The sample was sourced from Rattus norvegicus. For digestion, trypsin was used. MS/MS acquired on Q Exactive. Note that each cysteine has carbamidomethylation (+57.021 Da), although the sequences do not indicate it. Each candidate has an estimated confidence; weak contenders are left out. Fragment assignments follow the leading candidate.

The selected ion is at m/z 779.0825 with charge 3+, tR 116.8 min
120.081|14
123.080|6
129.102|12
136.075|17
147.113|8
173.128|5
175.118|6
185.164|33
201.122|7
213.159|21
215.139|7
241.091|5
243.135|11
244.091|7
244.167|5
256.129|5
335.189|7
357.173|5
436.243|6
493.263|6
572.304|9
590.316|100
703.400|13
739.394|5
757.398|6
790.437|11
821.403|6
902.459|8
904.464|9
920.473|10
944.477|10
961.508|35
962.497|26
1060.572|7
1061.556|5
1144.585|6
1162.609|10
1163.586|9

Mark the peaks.
147.113 = y1+, 335.189 = y3+, 436.243 = y4+, 493.263 = y5+, 590.316 = y6+, 703.400 = y7+, 790.437 = y8+, 904.464 = y9+, 961.508 = y10+, 1060.572 = y11+, 213.159 = b2+, 757.398 = b7+, 920.473 = b8+, 1162.609 = b10+, 129.102 = y1-H2O+, 572.304 = y6-H2O+, 944.477 = y10-NH3+, 739.394 = b7-H2O+, 902.459 = b8-H2O+, 1144.585 = b10-H2O+, 185.164 = a2+, 173.128 = SL-CO internal, 201.122 = SL internal, 215.139 = LT internal, 243.135 = LE internal, 244.091 = DQ internal, 256.129 = PGT internal, 136.075 = imm. Y

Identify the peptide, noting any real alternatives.
* VLTSLDQYLELVGNSLPGTTSK - 0.99